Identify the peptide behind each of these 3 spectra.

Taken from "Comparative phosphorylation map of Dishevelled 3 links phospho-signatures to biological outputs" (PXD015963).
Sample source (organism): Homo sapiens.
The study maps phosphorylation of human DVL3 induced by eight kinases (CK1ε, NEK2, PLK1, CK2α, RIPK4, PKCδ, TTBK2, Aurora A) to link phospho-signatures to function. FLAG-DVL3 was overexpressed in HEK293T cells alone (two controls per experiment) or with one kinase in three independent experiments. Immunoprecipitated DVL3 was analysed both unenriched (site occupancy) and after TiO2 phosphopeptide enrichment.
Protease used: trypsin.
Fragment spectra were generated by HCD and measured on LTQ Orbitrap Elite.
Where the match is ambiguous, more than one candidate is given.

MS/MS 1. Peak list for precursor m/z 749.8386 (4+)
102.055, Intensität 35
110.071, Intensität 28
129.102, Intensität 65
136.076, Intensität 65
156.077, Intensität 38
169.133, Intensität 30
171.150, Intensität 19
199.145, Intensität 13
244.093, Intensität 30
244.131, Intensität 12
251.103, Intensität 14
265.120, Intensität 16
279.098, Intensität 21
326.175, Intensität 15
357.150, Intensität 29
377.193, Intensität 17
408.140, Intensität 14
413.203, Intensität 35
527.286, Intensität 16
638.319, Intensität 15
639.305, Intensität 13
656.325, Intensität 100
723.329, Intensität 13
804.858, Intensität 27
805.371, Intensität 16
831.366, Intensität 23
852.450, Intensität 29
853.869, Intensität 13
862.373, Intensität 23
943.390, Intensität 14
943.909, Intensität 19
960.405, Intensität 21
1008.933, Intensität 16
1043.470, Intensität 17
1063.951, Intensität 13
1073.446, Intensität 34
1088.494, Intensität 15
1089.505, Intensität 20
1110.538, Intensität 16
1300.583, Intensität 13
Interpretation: DKPSVEPVEEYDYEDLKESSNSVSNH, confident, 99%
Molecular formula: C127H190N32O52; Monoisotopic mass: 2995.3207 Da; Explained intensity: 69%; Taxon: Homo sapiens; Precursor neutral mass: 2995.325 Da; Peptide ends: one end was not made by the enzyme; Residues whose order the peaks leave open: D1-K2, P3-V5, E14-L16, S19-V23, S24-N25
Labelled peaks:
102.055, Intensität 35 (imm(E))
110.071, Intensität 28 (imm(H))
129.102, Intensität 65 (?)
136.076, Intensität 65 (imm(Y))
156.077, Intensität 38 (y1)
169.133, Intensität 30 (?)
171.150, Intensität 19 (?)
199.145, Intensität 13 (?)
244.093, Intensität 30 (?)
244.131, Intensität 12 (b2)
251.103, Intensität 14 (int. YD-CO)
265.120, Intensität 16 (?)
279.098, Intensität 21 (int. YD)
326.175, Intensität 15 (?)
357.150, Intensität 29 (y3)
377.193, Intensität 17 (b7²⁺)
408.140, Intensität 14 (int. EYD)
413.203, Intensität 35 (int. PSVE)
527.286, Intensität 16 (b5)
638.319, Intensität 15 (b6-H2O)
639.305, Intensität 13 (b6-NH3)
656.325, Intensität 100 (b6)
723.329, Intensität 13 (y13²⁺)
804.858, Intensität 27 (y14²⁺)
805.371, Intensität 16 (?)
831.366, Intensität 23 (y8)
852.450, Intensität 29 (b8)
853.869, Intensität 13 (y15-NH3²⁺)
862.373, Intensität 23 (y15²⁺)
943.390, Intensität 14 (y9-NH3)
943.909, Intensität 19 (y16²⁺)
960.405, Intensität 21 (y9)
1008.933, Intensität 16 (?)
1043.470, Intensität 17 (?)
1063.951, Intensität 13 (y18-H2O²⁺)
1073.446, Intensität 34 (?)
1088.494, Intensität 15 (y10)
1089.505, Intensität 20 (?)
1110.538, Intensität 16 (b10)
1300.583, Intensität 13 (?)

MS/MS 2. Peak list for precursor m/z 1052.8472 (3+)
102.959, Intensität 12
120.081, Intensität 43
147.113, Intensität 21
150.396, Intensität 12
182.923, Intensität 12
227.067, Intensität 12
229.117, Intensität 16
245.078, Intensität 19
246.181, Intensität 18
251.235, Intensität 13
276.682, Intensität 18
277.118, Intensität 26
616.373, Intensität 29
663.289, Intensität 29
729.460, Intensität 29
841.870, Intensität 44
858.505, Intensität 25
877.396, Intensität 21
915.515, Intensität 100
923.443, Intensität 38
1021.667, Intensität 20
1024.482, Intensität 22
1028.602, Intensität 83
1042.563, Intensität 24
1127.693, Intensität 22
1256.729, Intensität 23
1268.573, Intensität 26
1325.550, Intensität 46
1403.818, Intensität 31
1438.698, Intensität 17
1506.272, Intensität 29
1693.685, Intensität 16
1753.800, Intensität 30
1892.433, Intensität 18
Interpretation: AAQETHEGVTEDGIEDAFEVLGEIQEIVK, probable, 90%
Molecular formula: C136H214N34O52; Monoisotopic mass: 3155.5146 Da; Explained intensity: 75%; Taxon: Homo sapiens; Precursor neutral mass: 3155.520 Da; Peptide ends: one end was not made by the enzyme; Residues whose order the peaks leave open: A1-V9, E11-D12, I14-D16, Q25-I27
Labelled peaks:
102.959, Intensität 12 (?)
120.081, Intensität 43 (imm(F))
147.113, Intensität 21 (y1)
150.396, Intensität 12 (?)
182.923, Intensität 12 (?)
227.067, Intensität 12 (int. ED-H2O)
229.117, Intensität 16 (?)
245.078, Intensität 19 (int. ED)
246.181, Intensität 18 (y2)
251.235, Intensität 13 (?)
276.682, Intensität 18 (?)
277.118, Intensität 26 (?)
616.373, Intensität 29 (y5)
663.289, Intensität 29 (b13²⁺)
729.460, Intensität 29 (y6)
841.870, Intensität 44 (b16²⁺)
858.505, Intensität 25 (y7)
877.396, Intensität 21 (b17²⁺)
915.515, Intensität 100 (y8)
923.443, Intensität 38 (b9)
1021.667, Intensität 20 (?)
1024.482, Intensität 22 (b10)
1028.602, Intensität 83 (y9)
1042.563, Intensität 24 (?)
1127.693, Intensität 22 (y10)
1256.729, Intensität 23 (y11)
1268.573, Intensität 26 (b12)
1325.550, Intensität 46 (b13)
1403.818, Intensität 31 (y12)
1438.698, Intensität 17 (?)
1506.272, Intensität 29 (?)
1693.685, Intensität 16 (?)
1753.800, Intensität 30 (b17)
1892.433, Intensität 18 (?)

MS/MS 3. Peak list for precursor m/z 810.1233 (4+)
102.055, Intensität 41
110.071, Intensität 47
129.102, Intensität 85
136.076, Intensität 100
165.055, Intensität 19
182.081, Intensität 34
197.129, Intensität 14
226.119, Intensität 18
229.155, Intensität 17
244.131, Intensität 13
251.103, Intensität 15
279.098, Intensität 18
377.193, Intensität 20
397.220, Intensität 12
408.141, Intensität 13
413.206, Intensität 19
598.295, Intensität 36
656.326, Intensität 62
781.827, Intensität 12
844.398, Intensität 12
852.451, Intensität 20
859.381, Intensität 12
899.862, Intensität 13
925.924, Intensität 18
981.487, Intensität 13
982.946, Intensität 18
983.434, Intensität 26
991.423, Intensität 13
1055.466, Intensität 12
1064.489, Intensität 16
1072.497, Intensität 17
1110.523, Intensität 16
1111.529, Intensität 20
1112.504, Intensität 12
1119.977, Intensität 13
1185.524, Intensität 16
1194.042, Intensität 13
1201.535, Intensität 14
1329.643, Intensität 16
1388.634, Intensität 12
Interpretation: DKPSVEPVEEYDYEDLKESSNSVSNHQL, probable, 90%
Molecular formula: C138H209N35O55; Monoisotopic mass: 3236.4633 Da; Explained intensity: 67%; Taxon: Homo sapiens; Precursor neutral mass: 3236.464 Da; Peptide ends: one end was not made by the enzyme; Residues whose order the peaks leave open: D1-K2, P3-E6, Y13-L16, S19-V23, S24-N25, H26-L28
Labelled peaks:
102.055, Intensität 41 (imm(E))
110.071, Intensität 47 (imm(H))
129.102, Intensität 85 (?)
136.076, Intensität 100 (imm(Y))
165.055, Intensität 19 (?)
182.081, Intensität 34 (?)
197.129, Intensität 14 (int. PV)
226.119, Intensität 18 (b2-H2O)
229.155, Intensität 17 (?)
244.131, Intensität 13 (b2)
251.103, Intensität 15 (int. YD-CO)
279.098, Intensität 18 (int. YD)
377.193, Intensität 20 (b7²⁺)
397.220, Intensität 12 (y3)
408.141, Intensität 13 (int. EYD)
413.206, Intensität 19 (int. PSVE)
598.295, Intensität 36 (y5)
656.326, Intensität 62 (b6)
781.827, Intensität 12 (?)
844.398, Intensität 12 (?)
852.451, Intensität 20 (b8)
859.381, Intensität 12 (?)
899.862, Intensität 13 (?)
925.924, Intensität 18 (?)
981.487, Intensität 13 (b9)
982.946, Intensität 18 (y17²⁺)
983.434, Intensität 26 (?)
991.423, Intensität 13 (?)
1055.466, Intensität 12 (y10-NH3)
1064.489, Intensität 16 (y18²⁺)
1072.497, Intensität 17 (y10)
1110.523, Intensität 16 (b10)
1111.529, Intensität 20 (b10 M+1)
1112.504, Intensität 12 (?)
1119.977, Intensität 13 (y19-H2O²⁺)
1185.524, Intensität 16 (?)
1194.042, Intensität 13 (?)
1201.535, Intensität 14 (y11)
1329.643, Intensität 16 (y12)
1388.634, Intensität 12 (b12)